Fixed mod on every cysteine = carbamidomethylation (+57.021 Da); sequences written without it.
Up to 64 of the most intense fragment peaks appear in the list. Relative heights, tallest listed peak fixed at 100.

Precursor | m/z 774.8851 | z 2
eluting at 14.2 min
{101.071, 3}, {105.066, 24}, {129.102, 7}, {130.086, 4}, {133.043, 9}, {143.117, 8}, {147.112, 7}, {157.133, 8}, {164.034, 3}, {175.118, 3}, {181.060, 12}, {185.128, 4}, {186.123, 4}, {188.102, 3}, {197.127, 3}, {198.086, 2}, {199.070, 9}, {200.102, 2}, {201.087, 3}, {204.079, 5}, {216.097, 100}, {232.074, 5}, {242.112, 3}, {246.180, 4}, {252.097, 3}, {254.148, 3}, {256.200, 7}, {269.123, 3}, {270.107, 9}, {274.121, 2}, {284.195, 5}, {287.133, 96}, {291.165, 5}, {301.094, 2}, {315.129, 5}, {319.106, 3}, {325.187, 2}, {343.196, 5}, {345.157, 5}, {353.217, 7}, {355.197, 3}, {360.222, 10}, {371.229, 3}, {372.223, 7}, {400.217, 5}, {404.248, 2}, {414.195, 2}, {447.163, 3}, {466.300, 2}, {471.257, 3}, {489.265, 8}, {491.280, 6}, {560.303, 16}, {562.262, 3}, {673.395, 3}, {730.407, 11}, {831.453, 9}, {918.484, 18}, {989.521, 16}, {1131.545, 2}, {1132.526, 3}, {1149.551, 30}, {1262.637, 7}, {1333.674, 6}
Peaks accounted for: 101.071 [imm Q] | 129.102 [y1-H2O] | 130.086 [y1-NH3] | 133.043 [imm C(cam)] | 147.112 [y1] | 157.133 [int(AI-CO)] | 185.128 [int(AI)] | 188.102 [a2] | 198.086 [b2-H2O] | 199.070 [b2-NH3] | 200.102 [int(QA)] | 201.087 [int(AE)] | 204.079 [int(CA-CO)] | 216.097 [b2] | 232.074 [int(CA)] | 246.180 [y2] | 269.123 [b3-H2O] | 270.107 [b3-NH3] | 274.121 [int(IC)] | 287.133 [b3] | 301.094 [int(CAS-H2O)] | 315.129 [int(AEN)] | 319.106 [int(CAS)] | 343.196 [y3-NH3] | 345.157 [int(AIC)] | 360.222 [y3] | 372.223 [a4] | 400.217 [b4] | 414.195 [int(AENV)] | 471.257 [y4-H2O] | 489.265 [y4] | 560.303 [y5] | 730.407 [y7] | 831.453 [y8] | 918.484 [y9] | 989.521 [y10] | 1131.545 [y11-H2O] | 1132.526 [y11-NH3] | 1149.551 [y11] | 1262.637 [y12] | 1333.674 [y13]
Potential peptides:
  SQAICASTGIAENVK, very strong, 99%
Chemical formula: C63H109N19O24S; Calculated monoisotopic mass: 1547.7614 Da; Mass error: -3.7 ppm; Matched intensity: 80%; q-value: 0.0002; Observed mass: 1547.756 Da; Residues whose order the peaks leave open: S1-Q2, G9-I10

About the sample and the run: The enzyme used for digestion was trypsin. Spectra from Q Exactive HF, fragmentation method HCD.